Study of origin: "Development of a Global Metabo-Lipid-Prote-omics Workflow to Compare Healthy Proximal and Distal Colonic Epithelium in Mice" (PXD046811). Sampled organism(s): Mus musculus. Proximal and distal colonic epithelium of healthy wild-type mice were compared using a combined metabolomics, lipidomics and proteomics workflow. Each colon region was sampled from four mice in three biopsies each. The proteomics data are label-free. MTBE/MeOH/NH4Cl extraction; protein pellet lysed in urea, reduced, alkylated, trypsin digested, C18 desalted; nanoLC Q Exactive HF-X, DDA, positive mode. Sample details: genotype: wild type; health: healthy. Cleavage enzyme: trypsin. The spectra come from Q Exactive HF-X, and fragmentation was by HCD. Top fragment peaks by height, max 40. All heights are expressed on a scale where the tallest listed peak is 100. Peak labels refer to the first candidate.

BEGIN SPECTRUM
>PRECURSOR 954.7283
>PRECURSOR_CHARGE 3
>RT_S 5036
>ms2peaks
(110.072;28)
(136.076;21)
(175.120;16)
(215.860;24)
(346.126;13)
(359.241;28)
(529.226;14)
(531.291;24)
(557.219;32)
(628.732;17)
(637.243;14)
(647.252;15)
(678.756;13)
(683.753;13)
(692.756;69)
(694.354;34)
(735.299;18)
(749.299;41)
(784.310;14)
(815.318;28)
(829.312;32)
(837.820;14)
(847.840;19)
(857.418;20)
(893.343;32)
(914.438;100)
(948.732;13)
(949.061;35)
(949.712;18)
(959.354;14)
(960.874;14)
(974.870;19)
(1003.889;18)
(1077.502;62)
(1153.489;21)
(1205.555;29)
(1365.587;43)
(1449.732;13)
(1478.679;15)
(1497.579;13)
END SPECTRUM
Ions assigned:
ion	m/z
y1 +R	175.120
y3 +AL	359.241
y5 +GD	531.291
y6 +Y	694.354
y7 +Y	857.418
y8 +G	914.438
y9 +Y	1077.502
y10 +Q	1205.555
y11 +C(+57.02)	1365.587
y12 +L	1478.679
y19^2+	1153.489
b4	557.219
b8	959.354
b10^2+ +HC(+57.02)	628.732
b11^2+ +Q	692.756
b12 +L	1497.579
b12^2+	749.299
b13^2+ +C(+57.02)	829.312
b14^2+ +Q	893.343
b15^2+ +Y	974.870
b11-H2O^2+	683.753
a4	529.226
precursor-H2O^3+	948.732
precursor-NH3^3+	949.061
imm. H	110.072
imm. Y	136.076
Peptide call: C(+39.99)LYHTEGDHC(+57.02)QLC(+57.02)QYGYYGDALR (prob. 0.70)